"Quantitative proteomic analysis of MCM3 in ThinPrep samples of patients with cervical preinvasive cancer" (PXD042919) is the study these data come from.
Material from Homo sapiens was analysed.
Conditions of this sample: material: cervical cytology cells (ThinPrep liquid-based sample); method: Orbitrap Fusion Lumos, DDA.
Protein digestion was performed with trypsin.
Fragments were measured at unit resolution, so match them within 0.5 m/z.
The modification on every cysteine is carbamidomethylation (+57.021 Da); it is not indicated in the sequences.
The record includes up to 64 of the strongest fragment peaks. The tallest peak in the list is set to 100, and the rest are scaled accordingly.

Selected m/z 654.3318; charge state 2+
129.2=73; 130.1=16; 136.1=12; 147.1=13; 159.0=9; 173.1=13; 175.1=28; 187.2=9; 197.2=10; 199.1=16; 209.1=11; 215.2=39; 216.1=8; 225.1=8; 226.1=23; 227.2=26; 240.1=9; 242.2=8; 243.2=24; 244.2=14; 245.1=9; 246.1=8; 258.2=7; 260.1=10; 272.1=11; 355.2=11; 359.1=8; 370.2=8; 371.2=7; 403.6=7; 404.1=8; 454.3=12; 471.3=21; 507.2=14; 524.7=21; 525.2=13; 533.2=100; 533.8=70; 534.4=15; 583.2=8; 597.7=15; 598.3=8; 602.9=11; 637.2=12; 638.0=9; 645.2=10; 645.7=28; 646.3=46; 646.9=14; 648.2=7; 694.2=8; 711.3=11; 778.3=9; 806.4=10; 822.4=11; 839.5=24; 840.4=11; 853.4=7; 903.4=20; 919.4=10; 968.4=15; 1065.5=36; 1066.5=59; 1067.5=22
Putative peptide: ELPEQQEGHLK
Match confidence: confident
Formula: C56H90N16O20
Calculated mass: 1306.6517 Da
Precursor error: -2.0 ppm
Intensity explained: 40%
Bonds covered: 8 of 10
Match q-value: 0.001
From protein: Involucrin (IVL, P07476)
Peptide ends: one end was not made by the enzyme
Order taken from the database: E1-L2, G8-H9
Peak assignments:
ion	m/z
y1-H2O	129.2
y1	147.1
a2	215.2
b2-H2O	225.1
y2-H2O	242.2
b2	243.2
y2	260.1
y4	454.3
y9++	533.2
y5	583.2
precursor-H2O++	645.2
precursor-NH3++	646.3
y6-NH3	694.2
y6	711.3
y7-NH3	822.4
y7	839.5
y7 13C	840.4
y8	968.4
y9	1065.5